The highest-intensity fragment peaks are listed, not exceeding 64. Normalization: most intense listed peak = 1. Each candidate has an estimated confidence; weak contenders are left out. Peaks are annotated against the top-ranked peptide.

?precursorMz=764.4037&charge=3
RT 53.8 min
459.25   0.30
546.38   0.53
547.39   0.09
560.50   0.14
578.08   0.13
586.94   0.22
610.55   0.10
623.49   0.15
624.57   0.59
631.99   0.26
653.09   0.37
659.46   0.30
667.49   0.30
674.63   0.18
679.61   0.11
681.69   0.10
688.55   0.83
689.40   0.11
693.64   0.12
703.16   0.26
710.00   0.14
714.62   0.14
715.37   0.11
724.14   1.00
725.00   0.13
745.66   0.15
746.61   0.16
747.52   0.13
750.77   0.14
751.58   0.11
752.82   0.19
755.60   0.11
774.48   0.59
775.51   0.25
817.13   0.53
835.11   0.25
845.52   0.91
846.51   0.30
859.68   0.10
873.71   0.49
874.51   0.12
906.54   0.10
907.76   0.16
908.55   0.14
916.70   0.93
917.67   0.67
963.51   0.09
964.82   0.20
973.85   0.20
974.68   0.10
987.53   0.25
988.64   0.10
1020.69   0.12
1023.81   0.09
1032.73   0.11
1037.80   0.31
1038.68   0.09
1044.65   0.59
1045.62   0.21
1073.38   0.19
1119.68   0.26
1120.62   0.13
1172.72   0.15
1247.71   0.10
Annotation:
459.25,y4
546.38,y5
547.39,y5 isotope
560.50,b10^2
586.94,y12^2
624.57,b11^2
653.09,b12^2
659.46,y6
688.55,b13^2
693.64,y15^2
724.14,b14^2
774.48,y7
775.51,y7 isotope
817.13,b16^2
835.11,y17^2
845.52,y8
846.51,y8 isotope
873.71,b17^2
906.54,b7
916.70,y9
917.67,y9 isotope
963.51,b8
973.85,b19^2
987.53,y10
988.64,y10 isotope
1037.80,b20^2
1044.65,y11
1045.62,y11 isotope
1073.38,b21^2
1119.68,b10
1120.62,b10 isotope
1172.72,y12
1247.71,b11
Best candidate: IMIHQPWGGVQGAAADISIQAK (prob. 99%)
Modified residues: none; Chemical formula: C102H163N29O29S; Error: +0.0 ppm; Backbone bonds with an ion: 15 of 21; Order not fixed by the main ion series: I1-Q5, P6-W7, G9-V10

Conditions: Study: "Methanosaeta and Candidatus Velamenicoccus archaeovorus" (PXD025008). Sample conditions: run type: fraction series; organism: Methanosaeta and Candidatus Velamenicoccus archaeovorus (enrichment culture); material: cells; medium: methanogenic medium with limonene as carbon source; fraction: gel slice 10. The protein sample was treated with trypsin for digestion. MS instrument: LTQ Orbitrap Velos | fragmentation: CID. Low-resolution MS/MS; allow 0.5 m/z on fragment masses.